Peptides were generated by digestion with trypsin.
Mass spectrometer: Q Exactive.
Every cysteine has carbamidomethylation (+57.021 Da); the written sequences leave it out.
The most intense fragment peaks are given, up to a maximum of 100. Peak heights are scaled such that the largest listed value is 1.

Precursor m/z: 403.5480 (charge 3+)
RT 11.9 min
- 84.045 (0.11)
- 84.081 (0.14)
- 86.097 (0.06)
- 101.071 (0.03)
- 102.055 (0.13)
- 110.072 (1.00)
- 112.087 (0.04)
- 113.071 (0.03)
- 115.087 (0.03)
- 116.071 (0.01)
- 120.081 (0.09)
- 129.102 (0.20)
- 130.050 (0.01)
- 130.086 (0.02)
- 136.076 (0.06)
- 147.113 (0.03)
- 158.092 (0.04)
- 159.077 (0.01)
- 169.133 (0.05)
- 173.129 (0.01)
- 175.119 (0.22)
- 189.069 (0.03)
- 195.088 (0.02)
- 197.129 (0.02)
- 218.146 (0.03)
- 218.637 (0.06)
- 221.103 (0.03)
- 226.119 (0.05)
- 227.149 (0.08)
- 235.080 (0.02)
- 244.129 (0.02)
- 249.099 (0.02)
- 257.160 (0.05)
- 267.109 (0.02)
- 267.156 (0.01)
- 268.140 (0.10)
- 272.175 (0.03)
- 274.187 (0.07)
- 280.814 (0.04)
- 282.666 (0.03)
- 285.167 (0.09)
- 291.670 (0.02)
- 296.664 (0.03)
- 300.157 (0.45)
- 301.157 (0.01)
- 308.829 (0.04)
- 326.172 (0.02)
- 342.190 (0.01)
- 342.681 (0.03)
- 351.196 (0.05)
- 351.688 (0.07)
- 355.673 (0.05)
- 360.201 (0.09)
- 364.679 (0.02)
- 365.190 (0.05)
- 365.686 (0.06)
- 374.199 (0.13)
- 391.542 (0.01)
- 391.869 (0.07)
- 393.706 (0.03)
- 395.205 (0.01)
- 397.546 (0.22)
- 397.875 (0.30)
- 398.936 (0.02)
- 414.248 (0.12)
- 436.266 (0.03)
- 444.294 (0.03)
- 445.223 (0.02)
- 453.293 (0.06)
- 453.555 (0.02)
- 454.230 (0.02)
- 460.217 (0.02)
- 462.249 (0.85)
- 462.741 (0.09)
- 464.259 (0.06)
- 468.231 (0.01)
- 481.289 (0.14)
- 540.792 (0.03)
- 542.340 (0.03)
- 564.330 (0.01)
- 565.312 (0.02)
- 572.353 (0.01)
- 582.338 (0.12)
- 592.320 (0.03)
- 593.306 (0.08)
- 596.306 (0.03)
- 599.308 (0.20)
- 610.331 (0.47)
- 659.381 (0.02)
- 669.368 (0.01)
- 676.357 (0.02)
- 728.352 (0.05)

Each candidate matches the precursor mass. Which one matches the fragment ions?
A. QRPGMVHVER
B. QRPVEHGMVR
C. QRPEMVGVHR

B, namely QRPVEHGMVR. Number of matched b and y ions: 4 for A, 14 for B and 4 for C.

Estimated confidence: firm
Ion assignments: 84.045 -> imm(E-18); 101.071 -> a1; 102.055 -> imm(E); 110.072 -> imm(H); 112.087 -> imm(R-17); 158.092 -> y1-17; 169.133 -> int. PV-28; 175.119 -> y1; 189.069 -> int. GM; 195.088 -> int. HG; 197.129 -> int. PV; 249.099 -> int. EH-18; 257.160 -> y2-17; 267.109 -> int. EH; 267.156 -> b2-18; 268.140 -> b2-17; 274.187 -> y2; 285.167 -> b2; 296.664 -> b5-18^2+; 300.157 -> y5^2+; 308.829 -> y8^3+; 326.172 -> int. PVE; 355.673 -> y6-18^2+; 364.679 -> y6^2+; 365.190 -> b3-17; 365.686 -> b6-17^2+; 374.199 -> b6^2+; 393.706 -> b7-18^2+; 397.546 -> parent-18^3+; 397.875 -> parent-17^3+; 445.223 -> y4-17; 453.293 -> a4; 454.230 -> y8-17^2+; 462.249 -> y4; 462.741 -> y8^2+; 464.259 -> b4-17; 468.231 -> b8^2+; 481.289 -> b4; 540.792 -> y9^2+; 582.338 -> a5; 592.320 -> b5-18; 593.306 -> b5-17; 599.308 -> y5; 610.331 -> b5; 728.352 -> y6